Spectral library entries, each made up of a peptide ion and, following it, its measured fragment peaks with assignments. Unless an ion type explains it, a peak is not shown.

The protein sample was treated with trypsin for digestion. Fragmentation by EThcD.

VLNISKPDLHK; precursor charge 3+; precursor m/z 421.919
147.112:72(y1)  185.165:226(a2)  213.159:694(b2)  315.166:62(NIS internal)  327.203:46(b3)  343.221:45(c3-H)  344.228:135(c3)  380.229:134(y3-NH3)
415.915:213(precursor-H2O+++)  416.244:56(precursor-NH3+++)  428.250:224(LNIS internal)  440.288:66(b4)  457.313:158(c4)  469.275:56(y8++)  495.255:58(y4-NH3)  517.297:94(y9-H2O++)
518.289:252(z9++)  526.298:999(y9++)  544.345:407(c5)  559.320:78(b10++)  567.835:520(c10++)  574.832:93(z10++)  582.840:199(y10++)  721.411:350(z6)
769.493:138(c7)  808.443:253(z7)  884.519:436(c8)  921.527:217(z8)  937.543:64(y8)  997.603:217(c9)  1036.579:107(z9+H)
Chance of being right: 0.99

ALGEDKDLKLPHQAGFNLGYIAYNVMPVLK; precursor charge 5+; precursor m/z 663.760
388.219:221(c4)  456.318:663(y4)  587.358:676(y5)  631.341:815(c6)  647.857:218(z11++)  660.352:323(precursor-NH3^5)  660.552:849(precursor-NH3^5 isotope)  660.754:976(precursor-NH3^5 2nd isotope)
660.954:633(precursor-NH3^5 3rd isotope)  667.876:226(c12++)  668.377:256(c12++ isotope)  761.070:301(b21+++)  784.450:329(z7)  784.750:463(b22+++)  789.927:375(z14++)  790.426:551(c22+++)
795.933:339(c15++)  800.469:354(y7)  844.779:383(c23+++)  845.113:655(c23+++ isotope)  859.447:645(c8)  869.467:816(c16++)  895.814:359(z24+++)  896.150:826(z24+++ isotope)
963.533:382(y8)  974.518:999(b18++)  976.856:563(z26+++)  983.030:312(c18++)  991.845:299(c27+++)  992.181:616(c27+++ isotope)  1019.870:529(z27+++)  1024.870:252(c28+++)
1062.568:265(c29+++)
Chance of being right: 0.99